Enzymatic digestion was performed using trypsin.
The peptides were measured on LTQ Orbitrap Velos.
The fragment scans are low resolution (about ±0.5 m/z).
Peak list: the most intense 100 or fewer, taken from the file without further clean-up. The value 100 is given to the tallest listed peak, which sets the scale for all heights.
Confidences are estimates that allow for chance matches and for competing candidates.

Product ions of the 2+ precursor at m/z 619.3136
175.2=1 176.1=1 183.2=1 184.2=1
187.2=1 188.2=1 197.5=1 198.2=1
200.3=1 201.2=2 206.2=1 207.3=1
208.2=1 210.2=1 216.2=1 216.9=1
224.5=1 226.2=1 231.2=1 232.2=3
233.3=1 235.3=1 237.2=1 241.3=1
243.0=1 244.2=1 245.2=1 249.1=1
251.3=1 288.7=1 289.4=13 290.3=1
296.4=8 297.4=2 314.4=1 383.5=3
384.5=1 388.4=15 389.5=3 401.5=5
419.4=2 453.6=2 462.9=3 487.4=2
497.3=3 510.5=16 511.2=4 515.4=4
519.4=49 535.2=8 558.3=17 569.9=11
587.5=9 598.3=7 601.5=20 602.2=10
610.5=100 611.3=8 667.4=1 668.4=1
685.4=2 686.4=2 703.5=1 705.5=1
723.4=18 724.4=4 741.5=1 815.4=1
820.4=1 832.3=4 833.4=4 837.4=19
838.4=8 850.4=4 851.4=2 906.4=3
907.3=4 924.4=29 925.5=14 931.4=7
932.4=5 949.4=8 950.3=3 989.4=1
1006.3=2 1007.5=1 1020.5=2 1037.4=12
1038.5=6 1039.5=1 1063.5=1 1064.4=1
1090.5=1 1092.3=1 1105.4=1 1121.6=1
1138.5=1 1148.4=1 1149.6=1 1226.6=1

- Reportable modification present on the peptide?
  Yes, this peptide carries oxidation on M8.

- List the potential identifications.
  * VTLSNTSM(+15.99)VGGR, probability 99%

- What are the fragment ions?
  201.2 [b2]; 232.2 [y2]; 388.4 [y4]; 389.5 [y4 M+1]; 462.9 [y9²⁺]; 497.3 [b5-H2O]; 510.5 [y10-H2O²⁺]; 515.4 [b5]; 519.4 [y10²⁺]; 535.2 [y5]; 569.9 [y11²⁺]; 598.3 [b6-H2O]; 610.5 [precursor-H2O²⁺]; 685.4 [b7-H2O]; 723.4 [y7]; 724.4 [y7 M+1]; 832.3 [b8-H2O]; 837.4 [y8]; 838.4 [y8 M+1]; 850.4 [b8]; 851.4 [b8 M+1]; 906.4 [y9-H2O]; 907.3 [y9-NH3]; 924.4 [y9]; 925.5 [y9 M+1]; 931.4 [b9-H2O]; 949.4 [b9]; 950.3 [b9 M+1]; 1006.3 [b10]; 1007.5 [b10 M+1]; 1037.4 [y10]; 1038.5 [y10 M+1]

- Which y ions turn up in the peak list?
  y2, y4, y5, y7, y8, y9, y10 and y11.

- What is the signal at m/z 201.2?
  m/z: 201.2 | Ion: b2 | Description: the first 2 residues (VT), charge 1+